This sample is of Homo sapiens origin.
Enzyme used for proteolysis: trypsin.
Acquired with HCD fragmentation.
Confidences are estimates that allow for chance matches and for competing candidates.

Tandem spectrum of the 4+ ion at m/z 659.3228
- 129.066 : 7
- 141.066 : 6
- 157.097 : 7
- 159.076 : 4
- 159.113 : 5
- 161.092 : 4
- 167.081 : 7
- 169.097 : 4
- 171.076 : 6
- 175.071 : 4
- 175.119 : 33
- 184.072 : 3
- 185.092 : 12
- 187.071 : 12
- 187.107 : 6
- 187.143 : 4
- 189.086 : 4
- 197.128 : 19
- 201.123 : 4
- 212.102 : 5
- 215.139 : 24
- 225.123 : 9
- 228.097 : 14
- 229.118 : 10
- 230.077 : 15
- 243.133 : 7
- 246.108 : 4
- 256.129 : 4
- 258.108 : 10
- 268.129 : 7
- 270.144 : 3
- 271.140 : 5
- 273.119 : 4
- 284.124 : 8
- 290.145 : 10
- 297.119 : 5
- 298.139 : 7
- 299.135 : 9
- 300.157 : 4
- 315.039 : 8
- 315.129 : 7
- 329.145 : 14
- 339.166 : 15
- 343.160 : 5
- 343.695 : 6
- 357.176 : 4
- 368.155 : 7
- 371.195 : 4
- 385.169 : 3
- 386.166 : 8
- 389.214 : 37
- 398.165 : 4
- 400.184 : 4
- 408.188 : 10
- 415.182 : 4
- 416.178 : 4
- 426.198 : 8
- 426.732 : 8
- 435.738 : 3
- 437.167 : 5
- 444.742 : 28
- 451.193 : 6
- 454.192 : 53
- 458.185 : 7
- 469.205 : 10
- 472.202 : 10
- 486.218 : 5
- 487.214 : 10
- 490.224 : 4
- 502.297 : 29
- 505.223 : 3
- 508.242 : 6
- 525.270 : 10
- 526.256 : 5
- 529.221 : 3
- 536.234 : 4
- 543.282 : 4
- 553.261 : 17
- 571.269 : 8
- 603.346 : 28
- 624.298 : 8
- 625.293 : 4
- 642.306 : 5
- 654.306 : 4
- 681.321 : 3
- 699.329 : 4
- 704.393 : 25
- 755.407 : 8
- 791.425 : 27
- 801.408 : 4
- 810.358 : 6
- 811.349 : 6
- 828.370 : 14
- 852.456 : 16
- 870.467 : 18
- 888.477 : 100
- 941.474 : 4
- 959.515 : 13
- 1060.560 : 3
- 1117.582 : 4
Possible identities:
* EINDVAGEIDSVTSSGTAPSTTLVDR [0.99]
PTMs: none
Molecular formula: C108H180N30O46
Monoisotopic mass: 2633.2668 Da
Precursor mass error: -1.8 ppm
Share of listed intensity explained: 74%
Cleavages seen: 18 of 25
Protein match: Cep170-like protein (CEP170P1, Q96L14)
Location: 41-66
Taxon: Homo sapiens
Ions assigned: 129.066 = int. AG, 141.066 = int. GT-18, 157.097 = int. PS-28, 159.076 = int. GT, 159.113 = int. SV-28, 161.092 = int. TS-28, 167.081 = int. PS-18, 169.097 = int. AP, 171.076 = int. TS-18, 175.071 = int. SS, 175.119 = y1, 185.092 = int. PS, 187.071 = int. GE, 187.107 = int. SV, 189.086 = int. TS, 201.123 = int. VT, 215.139 = a2, 225.123 = b2-18, 228.097 = int. SGT-18, 229.118 = int. ID, 230.077 = int. ND, 243.133 = b2, 246.108 = int. SGT, 256.129 = int. APS, 258.108 = int. AGE, 270.144 = int. TAP, 273.119 = y2-17, 290.145 = y2, 300.157 = int. GEI, 329.145 = int. NDV, 339.166 = b3-18, 343.160 = int. IND, 343.695 = y6-18^2+, 357.176 = b3, 371.195 = int. AGEI, 389.214 = y3, 400.184 = int. NDVA, 415.182 = int. GEID, 435.738 = y8-18^2+, 444.742 = y8^2+, 454.192 = b4-18, 472.202 = b4, 502.297 = y4, 553.261 = b5-18, 571.269 = b5, 603.346 = y5, 624.298 = b6-18, 642.306 = b6, 681.321 = b7-18, 699.329 = b7, 704.393 = y6, 791.425 = y7, 810.358 = b8-18, 811.349 = b8-17, 828.370 = b8, 870.467 = y8-18, 888.477 = y8, 959.515 = y9, 1060.560 = y10, 1117.582 = y11